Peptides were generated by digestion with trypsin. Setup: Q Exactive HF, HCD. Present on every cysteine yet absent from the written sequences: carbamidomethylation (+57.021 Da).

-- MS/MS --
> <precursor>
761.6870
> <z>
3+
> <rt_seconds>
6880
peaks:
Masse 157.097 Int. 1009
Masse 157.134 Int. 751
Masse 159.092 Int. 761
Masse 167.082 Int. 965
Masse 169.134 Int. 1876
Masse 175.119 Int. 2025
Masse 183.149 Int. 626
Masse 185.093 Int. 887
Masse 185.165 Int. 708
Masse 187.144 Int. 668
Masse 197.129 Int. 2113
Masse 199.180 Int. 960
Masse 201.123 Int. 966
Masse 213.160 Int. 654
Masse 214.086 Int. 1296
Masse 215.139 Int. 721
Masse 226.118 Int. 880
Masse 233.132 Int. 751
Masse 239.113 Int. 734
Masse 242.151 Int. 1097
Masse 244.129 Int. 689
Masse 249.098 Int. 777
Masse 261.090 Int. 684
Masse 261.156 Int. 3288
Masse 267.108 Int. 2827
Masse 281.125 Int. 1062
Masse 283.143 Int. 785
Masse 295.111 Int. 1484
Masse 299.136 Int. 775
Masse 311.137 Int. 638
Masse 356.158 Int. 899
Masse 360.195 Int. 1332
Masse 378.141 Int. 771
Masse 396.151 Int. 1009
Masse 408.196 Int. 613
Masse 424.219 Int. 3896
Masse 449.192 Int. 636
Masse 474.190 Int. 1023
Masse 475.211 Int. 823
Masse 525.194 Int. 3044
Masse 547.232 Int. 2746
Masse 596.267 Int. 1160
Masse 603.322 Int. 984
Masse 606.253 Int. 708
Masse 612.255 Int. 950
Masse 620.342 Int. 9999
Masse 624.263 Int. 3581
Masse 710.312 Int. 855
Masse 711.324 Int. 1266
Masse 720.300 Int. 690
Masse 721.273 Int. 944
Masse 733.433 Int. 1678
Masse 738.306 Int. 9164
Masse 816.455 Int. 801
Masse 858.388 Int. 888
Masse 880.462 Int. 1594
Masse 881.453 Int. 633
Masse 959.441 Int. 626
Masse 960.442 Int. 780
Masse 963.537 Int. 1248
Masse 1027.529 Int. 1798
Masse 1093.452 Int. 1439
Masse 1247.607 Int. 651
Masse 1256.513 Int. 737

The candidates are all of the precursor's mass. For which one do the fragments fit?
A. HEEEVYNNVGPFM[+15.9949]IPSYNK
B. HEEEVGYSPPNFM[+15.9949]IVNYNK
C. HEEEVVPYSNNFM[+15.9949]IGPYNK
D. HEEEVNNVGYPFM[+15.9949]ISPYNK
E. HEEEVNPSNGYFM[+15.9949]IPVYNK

Pick E, HEEEVNPSNGYFM[+15.9949]IPVYNK. Number of matched b and y ions: 6 for A, 6 for B, 6 for C, 7 for D and 14 for E.

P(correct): 0.99
Explained peaks: 261.156: y2, 424.219: y3, 620.342: y5, 880.462: y7, 1027.529: y8, 1247.607: y10, 267.108: b2, 396.151: b3, 525.194: b4, 624.263: b5, 738.306: b6, 1093.452: b10, 547.232: b10^2, 1256.513: b11, 244.129: y2-NH3, 249.098: b2-H2O, 378.141: b3-H2O, 606.253: b5-H2O, 720.300: b6-H2O, 721.273: b6-NH3, 239.113: a2, 596.267: a5, 710.312: a6, 157.097: int(PS-CO), 167.082: int(PS-H2O), 169.134: int(PV-CO), 185.093: int(PS), 197.129: int(PV), 281.125: int(NPS-H2O), 283.143: int(YF-CO), 295.111: int(FM[+15.9949]), 299.136: int(NPS), 311.137: int(YF), 356.158: int(PSNG), 360.195: int(PVY), 408.196: int(FM[+15.9949]I)